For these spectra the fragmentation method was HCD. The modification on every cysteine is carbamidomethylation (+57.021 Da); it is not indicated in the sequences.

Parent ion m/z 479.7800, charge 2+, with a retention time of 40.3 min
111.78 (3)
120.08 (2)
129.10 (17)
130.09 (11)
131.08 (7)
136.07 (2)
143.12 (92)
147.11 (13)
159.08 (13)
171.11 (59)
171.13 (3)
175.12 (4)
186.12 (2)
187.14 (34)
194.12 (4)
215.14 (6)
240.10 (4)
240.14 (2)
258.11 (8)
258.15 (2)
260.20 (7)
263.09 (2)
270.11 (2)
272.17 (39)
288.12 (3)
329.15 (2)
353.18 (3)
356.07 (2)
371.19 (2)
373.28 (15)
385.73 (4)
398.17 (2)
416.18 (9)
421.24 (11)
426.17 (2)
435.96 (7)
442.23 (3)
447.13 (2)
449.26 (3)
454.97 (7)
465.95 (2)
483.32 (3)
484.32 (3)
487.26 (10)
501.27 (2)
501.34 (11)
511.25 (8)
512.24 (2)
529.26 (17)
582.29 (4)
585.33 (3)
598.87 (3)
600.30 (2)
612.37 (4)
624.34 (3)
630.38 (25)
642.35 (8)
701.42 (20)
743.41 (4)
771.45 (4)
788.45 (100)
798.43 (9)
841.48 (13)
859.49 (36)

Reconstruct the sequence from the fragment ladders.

Neutral precursor mass: 957.545 Da, from m/z 479.7800 at charge 2+.

y-ion ladder, read starting at the C-terminus, from H2O plus a proton (19.018):
y1 147.11: +128.09 = K
y2 260.20: +113.09 = L/I
y3 373.28: +113.08 = L/I
y4 501.34: +128.06 = Q
y5 630.38: +129.04 = E
y6 701.42: +71.04 = A
y7 788.45: +87.03 = S
y8 859.49: +71.04 = A
Last y ion to whole peptide (MH+): 99.06 = V

b-ion series, N-terminus onward, starting at 1.007 (a proton):
b2 171.11: +170.10 = a gap, perhaps A + V, or G + L/I
b3 258.15: +87.04 = S

The peptide VASAEQLLK is the match, with a theoretical mass of 957.549 Da. Note that the steps do not separate L from I.

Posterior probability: 90%
Annotated peaks: y1-H2O at 129.10, y1-NH3 at 130.09, int AS-CO at 131.08, a2 at 143.12, y1 at 147.11, int AS at 159.08, b2 at 171.11, int EQ-H2O at 240.10, b3-H2O at 240.14, int EQ at 258.11, b3 at 258.15, y2 at 260.20, int SAE-H2O at 270.11, int SAE at 288.12, int AEQ at 329.15, int EQL-H2O at 353.18, int EQL at 371.19, y3 at 373.28, y7-H2O(2+) at 385.73, int SAEQ at 416.18, y8-H2O(2+) at 421.24, int AEQL at 442.23, y4 at 501.34, y5-H2O at 612.37, y5 at 630.38, y6 at 701.42, y7 at 788.45, y8-H2O at 841.48, y8 at 859.49